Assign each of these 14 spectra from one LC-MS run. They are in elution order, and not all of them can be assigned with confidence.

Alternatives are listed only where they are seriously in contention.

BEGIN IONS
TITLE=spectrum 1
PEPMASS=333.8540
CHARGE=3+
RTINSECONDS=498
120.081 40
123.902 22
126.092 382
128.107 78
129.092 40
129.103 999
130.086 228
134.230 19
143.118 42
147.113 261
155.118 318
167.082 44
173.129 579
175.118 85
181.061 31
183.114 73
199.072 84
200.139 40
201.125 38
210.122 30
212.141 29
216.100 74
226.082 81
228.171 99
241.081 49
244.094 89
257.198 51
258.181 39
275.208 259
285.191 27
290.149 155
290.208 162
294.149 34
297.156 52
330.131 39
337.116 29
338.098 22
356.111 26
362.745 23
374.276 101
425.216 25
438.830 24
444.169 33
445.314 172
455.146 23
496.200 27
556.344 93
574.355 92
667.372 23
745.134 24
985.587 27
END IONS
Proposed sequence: no confident match

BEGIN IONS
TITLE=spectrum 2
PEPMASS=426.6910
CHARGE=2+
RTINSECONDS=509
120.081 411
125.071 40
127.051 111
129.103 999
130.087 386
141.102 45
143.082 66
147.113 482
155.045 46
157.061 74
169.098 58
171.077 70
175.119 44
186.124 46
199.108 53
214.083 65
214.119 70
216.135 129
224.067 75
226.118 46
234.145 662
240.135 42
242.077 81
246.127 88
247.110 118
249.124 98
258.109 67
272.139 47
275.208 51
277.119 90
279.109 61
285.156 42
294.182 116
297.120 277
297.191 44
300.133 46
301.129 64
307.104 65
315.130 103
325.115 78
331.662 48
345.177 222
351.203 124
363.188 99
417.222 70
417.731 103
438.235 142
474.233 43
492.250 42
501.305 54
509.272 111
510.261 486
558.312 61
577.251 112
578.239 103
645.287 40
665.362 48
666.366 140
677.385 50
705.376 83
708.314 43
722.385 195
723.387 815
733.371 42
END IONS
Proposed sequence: GD(-18.01)STFESK (0.80) or GDS(-18.01)TFESK (0.05) or anything else (0.15)
Marked peaks (top candidate): 147.113: y1+ | 234.145: y2+ | 363.188: y3+ | 510.261: y4+ | 155.045: b2+ | 242.077: b3+ | 129.103: y1-H2O+ | 130.087: y1-NH3+ | 216.135: y2-H2O+ | 345.177: y3-H2O+ | 492.250: y4-H2O+ | 224.067: b3-H2O+ | 325.115: b4-H2O+ | 127.051: a2+ | 214.083: a3+ | 120.081: imm(F)

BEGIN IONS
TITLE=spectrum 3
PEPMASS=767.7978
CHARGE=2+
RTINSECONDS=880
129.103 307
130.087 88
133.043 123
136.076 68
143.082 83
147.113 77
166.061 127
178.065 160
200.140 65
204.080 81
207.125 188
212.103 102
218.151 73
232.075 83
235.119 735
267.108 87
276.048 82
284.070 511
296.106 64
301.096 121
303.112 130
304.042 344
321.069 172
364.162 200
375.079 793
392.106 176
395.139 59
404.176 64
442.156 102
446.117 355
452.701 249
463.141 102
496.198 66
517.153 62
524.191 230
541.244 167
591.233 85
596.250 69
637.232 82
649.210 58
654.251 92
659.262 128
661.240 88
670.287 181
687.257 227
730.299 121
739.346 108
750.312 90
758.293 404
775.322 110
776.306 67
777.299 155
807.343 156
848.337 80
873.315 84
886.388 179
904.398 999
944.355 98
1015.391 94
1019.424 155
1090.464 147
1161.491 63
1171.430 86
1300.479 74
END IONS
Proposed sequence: unassigned

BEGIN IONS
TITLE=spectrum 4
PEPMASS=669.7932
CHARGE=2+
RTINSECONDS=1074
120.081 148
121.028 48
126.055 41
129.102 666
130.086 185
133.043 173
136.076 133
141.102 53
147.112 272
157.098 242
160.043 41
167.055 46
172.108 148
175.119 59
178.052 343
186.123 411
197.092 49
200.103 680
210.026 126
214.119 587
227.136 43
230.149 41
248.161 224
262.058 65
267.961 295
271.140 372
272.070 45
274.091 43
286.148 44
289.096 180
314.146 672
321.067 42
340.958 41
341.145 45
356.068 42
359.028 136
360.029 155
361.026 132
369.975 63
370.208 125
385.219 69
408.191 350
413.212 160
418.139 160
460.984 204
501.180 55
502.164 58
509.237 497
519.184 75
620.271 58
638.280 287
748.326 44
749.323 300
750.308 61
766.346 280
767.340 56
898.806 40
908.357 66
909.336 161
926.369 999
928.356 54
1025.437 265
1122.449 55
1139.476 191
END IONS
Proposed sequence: (+43.01)-GVNVC(+57.02)QETC(+57.02)TK (0.90)
Marked peaks: 147.112: y1+ | 248.161: y2+ | 408.191: y3+ | 509.237: y4+ | 638.280: y5+ | 766.346: y6+ | 926.369: y7+ | 1025.437: y8+ | 1139.476: y9+ | 200.103: b2+ | 314.146: b3+ | 413.212: b4+ | 129.102: y1-H2O+ | 130.086: y1-NH3+ | 230.149: y2-H2O+ | 620.271: y5-H2O+ | 748.326: y6-H2O+ | 749.323: y6-NH3+ | 908.357: y7-H2O+ | 909.336: y7-NH3+ | 1122.449: y9-NH3+ | 172.108: a2+ | 286.148: a3+ | 385.219: a4+ | 186.123: int. VN-CO | 214.119: int. VN | 289.096: int. C(+57.02)Q | 418.139: int. C(+57.02)QE | 519.184: int. C(+57.02)QET | 133.043: imm(C(cam))

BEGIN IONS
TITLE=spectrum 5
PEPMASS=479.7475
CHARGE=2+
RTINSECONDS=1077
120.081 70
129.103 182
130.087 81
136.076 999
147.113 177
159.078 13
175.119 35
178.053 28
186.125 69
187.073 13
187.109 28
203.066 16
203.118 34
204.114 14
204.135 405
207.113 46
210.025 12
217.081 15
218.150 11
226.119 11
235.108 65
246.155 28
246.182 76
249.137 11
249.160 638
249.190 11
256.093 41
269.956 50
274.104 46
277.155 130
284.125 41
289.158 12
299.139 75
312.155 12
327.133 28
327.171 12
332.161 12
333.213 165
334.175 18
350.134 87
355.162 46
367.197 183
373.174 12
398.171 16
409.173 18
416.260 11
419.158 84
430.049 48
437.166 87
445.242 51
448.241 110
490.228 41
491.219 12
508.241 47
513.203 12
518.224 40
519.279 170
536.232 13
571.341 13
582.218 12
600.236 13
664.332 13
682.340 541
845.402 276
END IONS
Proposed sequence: IYYADSVK (0.99)
Marked peaks: 147.113: y1+ | 246.182: y2+ | 333.213: y3+ | 448.241: y4+ | 519.279: y5+ | 682.340: y6+ | 845.402: y7+ | 277.155: b2+ | 129.103: y1-H2O+ | 130.087: y1-NH3+ | 664.332: y6-H2O+ | 249.160: a2+ | 159.078: int. AD-CO | 187.073: int. AD | 187.109: int. SV | 203.066: int. DS | 207.113: int. YA-CO | 235.108: int. YA | 256.093: int. ADS-H2O | 274.104: int. ADS | 299.139: int. YY-CO | 327.133: int. YY | 350.134: int. YAD | 373.174: int. ADSV | 398.171: int. YYA | 437.166: int. YADS | 136.076: imm(Y)

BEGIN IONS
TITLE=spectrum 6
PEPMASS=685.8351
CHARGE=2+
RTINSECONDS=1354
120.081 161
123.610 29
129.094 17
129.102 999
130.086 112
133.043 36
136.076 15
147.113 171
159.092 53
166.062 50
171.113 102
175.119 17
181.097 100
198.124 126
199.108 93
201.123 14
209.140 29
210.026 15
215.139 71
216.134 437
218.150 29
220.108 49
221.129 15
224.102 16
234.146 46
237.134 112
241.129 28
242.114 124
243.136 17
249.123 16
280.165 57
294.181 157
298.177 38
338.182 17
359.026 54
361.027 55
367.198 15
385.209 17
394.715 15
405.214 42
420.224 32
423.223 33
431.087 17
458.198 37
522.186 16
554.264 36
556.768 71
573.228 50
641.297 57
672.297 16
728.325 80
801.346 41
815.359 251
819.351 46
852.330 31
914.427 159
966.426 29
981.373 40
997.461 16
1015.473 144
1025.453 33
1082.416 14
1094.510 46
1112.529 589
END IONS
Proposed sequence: (+43.01)-SKPTVSSSMEFK (0.85) or SK(+43.01)PTVSSSMEFK (0.05)
Marked peaks (top candidate): 147.113: y1+ | 294.181: y2+ | 423.223: y3+ | 554.264: y4+ | 641.297: y5+ | 728.325: y6+ | 815.359: y7+ | 914.427: y8+ | 1015.473: y9+ | 1112.529: y10+ | 556.768: y10++ | 129.102: y1-H2O+ | 130.086: y1-NH3+ | 405.214: y3-H2O+ | 997.461: y9-H2O+ | 1094.510: y10-H2O+ | 241.129: b2-H2O+ | 242.114: b2-NH3+ | 338.182: b3-H2O+ | 171.113: int. PT-CO | 181.097: int. PT-H2O | 199.108: int. PT | 201.123: int. TV | 280.165: int. PTV-H2O | 298.177: int. PTV | 385.209: int. PTVS | 120.081: imm(F)

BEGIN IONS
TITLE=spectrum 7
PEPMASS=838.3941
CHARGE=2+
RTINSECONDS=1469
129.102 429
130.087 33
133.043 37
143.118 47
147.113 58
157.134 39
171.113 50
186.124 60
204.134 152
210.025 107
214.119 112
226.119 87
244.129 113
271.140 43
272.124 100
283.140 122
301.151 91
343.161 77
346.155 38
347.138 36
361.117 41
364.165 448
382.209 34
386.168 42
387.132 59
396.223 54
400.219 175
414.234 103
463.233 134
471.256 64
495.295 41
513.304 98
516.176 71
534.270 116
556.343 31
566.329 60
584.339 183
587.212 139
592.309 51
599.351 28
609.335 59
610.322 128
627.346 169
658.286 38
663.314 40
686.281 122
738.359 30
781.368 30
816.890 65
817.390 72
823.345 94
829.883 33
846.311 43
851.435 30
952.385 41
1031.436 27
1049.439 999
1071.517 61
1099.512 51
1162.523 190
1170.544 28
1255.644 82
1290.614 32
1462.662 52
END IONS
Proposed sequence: none found

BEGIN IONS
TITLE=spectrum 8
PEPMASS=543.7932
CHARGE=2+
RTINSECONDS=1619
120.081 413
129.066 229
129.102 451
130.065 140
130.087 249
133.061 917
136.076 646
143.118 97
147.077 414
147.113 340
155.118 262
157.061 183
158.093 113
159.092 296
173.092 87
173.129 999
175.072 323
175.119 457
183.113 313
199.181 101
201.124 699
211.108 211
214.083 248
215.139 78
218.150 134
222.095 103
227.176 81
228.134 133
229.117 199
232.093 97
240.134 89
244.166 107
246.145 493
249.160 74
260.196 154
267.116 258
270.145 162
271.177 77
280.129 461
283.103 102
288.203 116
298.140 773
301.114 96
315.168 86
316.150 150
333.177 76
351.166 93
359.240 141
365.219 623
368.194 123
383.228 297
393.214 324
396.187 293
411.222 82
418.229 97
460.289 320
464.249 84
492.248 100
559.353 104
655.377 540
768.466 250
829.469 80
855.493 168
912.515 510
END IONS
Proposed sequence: SSGSLLNN(-17.03)AIK (0.55) or SSGSLLN(-17.03)NAIK (0.15) or anything else (0.30)
Marked peaks (top candidate): 147.113: y1+ | 260.196: y2+ | 655.377: y6+ | 768.466: y7+ | 855.493: y8+ | 912.515: y9+ | 175.072: b2+ | 232.093: b3+ | 129.102: y1-H2O+ | 130.087: y1-NH3+ | 411.222: y4-NH3+ | 157.061: b2-H2O+ | 214.083: b3-H2O+ | 301.114: b4-H2O+ | 147.077: a2+ | 283.103: int. NN(-17.03)A | 396.187: int. LNN(-17.03)A

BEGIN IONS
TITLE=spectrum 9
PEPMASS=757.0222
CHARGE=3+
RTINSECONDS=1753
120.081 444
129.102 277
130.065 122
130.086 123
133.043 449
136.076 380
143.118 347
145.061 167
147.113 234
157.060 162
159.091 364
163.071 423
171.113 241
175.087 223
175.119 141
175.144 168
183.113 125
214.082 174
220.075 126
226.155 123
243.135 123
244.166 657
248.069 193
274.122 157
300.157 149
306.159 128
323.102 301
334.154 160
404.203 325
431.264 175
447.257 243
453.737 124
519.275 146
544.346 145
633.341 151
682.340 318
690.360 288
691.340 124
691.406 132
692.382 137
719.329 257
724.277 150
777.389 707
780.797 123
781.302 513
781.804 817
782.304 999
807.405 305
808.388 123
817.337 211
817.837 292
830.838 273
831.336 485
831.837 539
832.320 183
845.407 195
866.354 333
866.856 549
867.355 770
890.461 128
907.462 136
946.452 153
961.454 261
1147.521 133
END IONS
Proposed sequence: GLEYVSAISSN(+0.98)GGSTYYADSVK (0.90)
Marked peaks: 147.113: y1+ | 519.275: y5+ | 682.340: y6+ | 845.407: y7+ | 946.452: y8+ | 1147.521: y11+ | 171.113: b2+ | 300.157: b3+ | 129.102: y1-H2O+ | 130.086: y1-NH3+ | 143.118: a2+ | 136.076: imm(Y)

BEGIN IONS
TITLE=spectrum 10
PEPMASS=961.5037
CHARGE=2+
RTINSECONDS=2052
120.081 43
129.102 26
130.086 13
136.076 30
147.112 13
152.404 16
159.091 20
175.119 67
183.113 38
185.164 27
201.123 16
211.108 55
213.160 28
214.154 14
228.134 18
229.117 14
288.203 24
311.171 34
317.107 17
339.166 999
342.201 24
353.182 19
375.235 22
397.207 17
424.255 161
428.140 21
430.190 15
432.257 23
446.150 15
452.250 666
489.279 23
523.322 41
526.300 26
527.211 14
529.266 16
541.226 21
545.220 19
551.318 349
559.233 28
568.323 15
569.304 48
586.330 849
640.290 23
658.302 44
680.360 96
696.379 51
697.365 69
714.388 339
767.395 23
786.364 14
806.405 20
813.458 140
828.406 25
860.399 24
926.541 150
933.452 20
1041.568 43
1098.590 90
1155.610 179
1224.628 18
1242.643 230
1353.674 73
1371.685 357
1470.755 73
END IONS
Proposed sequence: none found

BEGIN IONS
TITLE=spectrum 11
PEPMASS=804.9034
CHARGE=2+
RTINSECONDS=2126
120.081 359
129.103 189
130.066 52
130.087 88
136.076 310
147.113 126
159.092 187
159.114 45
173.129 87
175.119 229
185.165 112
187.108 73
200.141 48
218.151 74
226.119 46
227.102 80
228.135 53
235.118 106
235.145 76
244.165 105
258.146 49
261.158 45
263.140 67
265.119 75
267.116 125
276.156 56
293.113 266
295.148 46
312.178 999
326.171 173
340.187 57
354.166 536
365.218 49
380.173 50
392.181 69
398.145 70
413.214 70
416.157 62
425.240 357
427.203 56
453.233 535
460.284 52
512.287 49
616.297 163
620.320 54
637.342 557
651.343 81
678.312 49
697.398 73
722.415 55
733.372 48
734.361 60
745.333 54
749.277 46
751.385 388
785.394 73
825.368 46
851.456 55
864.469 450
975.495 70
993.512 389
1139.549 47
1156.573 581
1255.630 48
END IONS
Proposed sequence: EE(-18.01)LVYELNPLDHR (0.45) or E(-18.01)ELVYELNPLDHR (0.45)
Marked peaks (top candidate): 175.119: y1+ | 312.178: y2+ | 427.203: y3+ | 637.342: y5+ | 751.385: y6+ | 864.469: y7+ | 993.512: y8+ | 1156.573: y9+ | 354.166: b3+ | 453.233: b4+ | 616.297: b5+ | 745.333: b6+ | 295.148: y2-NH3+ | 620.320: y5-NH3+ | 733.372: y6-H2O+ | 734.361: y6-NH3+ | 975.495: y8-H2O+ | 1139.549: y9-NH3+ | 326.171: a3+ | 425.240: a4+ | 200.141: int. LN-CO | 228.135: int. LN | 235.145: int. VY-CO | 263.140: int. VY | 265.119: int. YE-CO | 293.113: int. YE | 392.181: int. VYE | 136.076: imm(Y)

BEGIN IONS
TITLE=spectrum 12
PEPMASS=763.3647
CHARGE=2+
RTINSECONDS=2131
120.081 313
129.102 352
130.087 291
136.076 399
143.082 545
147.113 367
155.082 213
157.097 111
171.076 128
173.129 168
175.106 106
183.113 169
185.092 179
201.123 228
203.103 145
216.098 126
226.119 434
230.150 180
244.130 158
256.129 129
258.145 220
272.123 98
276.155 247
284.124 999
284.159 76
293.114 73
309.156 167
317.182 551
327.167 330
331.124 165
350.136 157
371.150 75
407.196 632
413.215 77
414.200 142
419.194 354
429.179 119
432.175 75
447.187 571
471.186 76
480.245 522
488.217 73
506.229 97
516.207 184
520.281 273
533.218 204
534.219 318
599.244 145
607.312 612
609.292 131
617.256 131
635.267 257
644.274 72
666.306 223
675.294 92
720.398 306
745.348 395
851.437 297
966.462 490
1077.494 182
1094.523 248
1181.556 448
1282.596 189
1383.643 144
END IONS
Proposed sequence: (+43.01)-VTTSQDMLSIMEK (0.90)
Marked peaks: 147.113: y1+ | 276.155: y2+ | 407.196: y3+ | 520.281: y4+ | 607.312: y5+ | 720.398: y6+ | 851.437: y7+ | 966.462: y8+ | 1094.523: y9+ | 1181.556: y10+ | 1282.596: y11+ | 1383.643: y12+ | 143.082: b1+ | 244.130: b2+ | 675.294: b6+ | 129.102: y1-H2O+ | 130.087: y1-NH3+ | 258.145: y2-H2O+ | 1077.494: y9-NH3+ | 226.119: b2-H2O+ | 327.167: b3-H2O+ | 414.200: b4-H2O+ | 317.182: a3+ | 173.129: int. LS-CO | 183.113: int. LS-H2O | 185.092: int. TT-H2O | 201.123: int. LS | 203.103: int. TT | 216.098: int. SQ | 331.124: int. SQD | 432.175: int. TSQD | 488.217: int. QDML

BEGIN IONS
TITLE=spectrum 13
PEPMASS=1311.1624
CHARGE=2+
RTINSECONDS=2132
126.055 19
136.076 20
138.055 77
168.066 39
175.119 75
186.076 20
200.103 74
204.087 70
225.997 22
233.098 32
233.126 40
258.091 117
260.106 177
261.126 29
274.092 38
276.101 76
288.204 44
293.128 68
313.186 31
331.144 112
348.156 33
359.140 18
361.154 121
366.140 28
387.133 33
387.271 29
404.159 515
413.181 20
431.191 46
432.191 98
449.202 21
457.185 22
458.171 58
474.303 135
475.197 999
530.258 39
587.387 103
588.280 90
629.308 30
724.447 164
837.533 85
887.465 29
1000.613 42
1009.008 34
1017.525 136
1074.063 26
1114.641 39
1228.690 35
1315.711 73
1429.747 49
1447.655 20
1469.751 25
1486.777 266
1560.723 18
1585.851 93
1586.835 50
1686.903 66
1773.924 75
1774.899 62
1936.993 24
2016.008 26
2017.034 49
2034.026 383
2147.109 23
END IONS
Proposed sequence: (+43.01)-TMQALPYSTVGNSNNYLHLSVLR (0.90)
Marked peaks: 175.119: y1+ | 288.204: y2+ | 387.271: y3+ | 474.303: y4+ | 587.387: y5+ | 724.447: y6+ | 837.533: y7+ | 1114.641: y9+ | 1228.690: y10+ | 1315.711: y11+ | 1429.747: y12+ | 1486.777: y13+ | 1585.851: y14+ | 1686.903: y15+ | 1773.924: y16+ | 887.465: y16++ | 1936.993: y17+ | 2034.026: y18+ | 1017.525: y18++ | 2147.109: y19+ | 1074.063: y19++ | 276.101: b2+ | 404.159: b3+ | 475.197: b4+ | 588.280: b5+ | 1469.751: y13-NH3+ | 1009.008: y18-NH3++ | 258.091: b2-H2O+ | 387.133: b3-NH3+ | 457.185: b4-H2O+ | 458.171: b4-NH3+ | 200.103: int. QA | 260.106: int. MQ | 313.186: int. QAL | 331.144: int. MQA | 348.156: int. PYS | 449.202: int. PYST | 136.076: imm(Y)

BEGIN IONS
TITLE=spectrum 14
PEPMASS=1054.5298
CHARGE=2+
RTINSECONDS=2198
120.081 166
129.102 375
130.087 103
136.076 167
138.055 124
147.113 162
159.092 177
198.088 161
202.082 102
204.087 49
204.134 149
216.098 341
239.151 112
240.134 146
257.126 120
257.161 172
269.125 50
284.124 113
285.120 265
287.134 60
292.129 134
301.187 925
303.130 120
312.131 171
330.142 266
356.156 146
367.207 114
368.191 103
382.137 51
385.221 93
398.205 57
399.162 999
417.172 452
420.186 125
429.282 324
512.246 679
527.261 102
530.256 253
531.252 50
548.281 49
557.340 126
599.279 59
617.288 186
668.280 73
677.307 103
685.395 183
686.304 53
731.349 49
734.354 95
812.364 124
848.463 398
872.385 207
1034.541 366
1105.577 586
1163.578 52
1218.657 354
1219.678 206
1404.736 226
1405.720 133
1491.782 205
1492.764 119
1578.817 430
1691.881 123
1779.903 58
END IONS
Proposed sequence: (+43.01)-ASQSISSWLAWYQQKPGK (0.90)
Marked peaks: 147.113: y1+ | 204.134: y2+ | 301.187: y3+ | 429.282: y4+ | 557.340: y5+ | 685.395: y6+ | 848.463: y7+ | 1034.541: y8+ | 1105.577: y9+ | 1218.657: y10+ | 1404.736: y11+ | 1491.782: y12+ | 1578.817: y13+ | 1691.881: y14+ | 202.082: b2+ | 330.142: b3+ | 417.172: b4+ | 530.256: b5+ | 617.288: b6+ | 129.102: y1-H2O+ | 130.087: y1-NH3+ | 312.131: b3-H2O+ | 399.162: b4-H2O+ | 512.246: b5-H2O+ | 599.279: b6-H2O+ | 686.304: b7-H2O+ | 872.385: b8-H2O+ | 198.088: int. SQ-H2O | 216.098: int. SQ | 257.126: int. QQ | 257.161: int. QK | 285.120: int. SQS-H2O | 292.129: int. YQ | 303.130: int. SQS | 385.221: int. QQK | 420.186: int. YQQ | 548.281: int. YQQK | 136.076: imm(Y) | 159.092: imm(W)

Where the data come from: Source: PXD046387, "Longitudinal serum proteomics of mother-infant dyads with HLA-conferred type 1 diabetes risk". The sample was prepared from Homo sapiens. Recorded for this sample: material: serum; clinical group: HLA-conferred type 1 diabetes risk. The enzyme used for digestion was trypsin. The peptide ions were fragmented by HCD; the mass spectrometer was Q Exactive HF.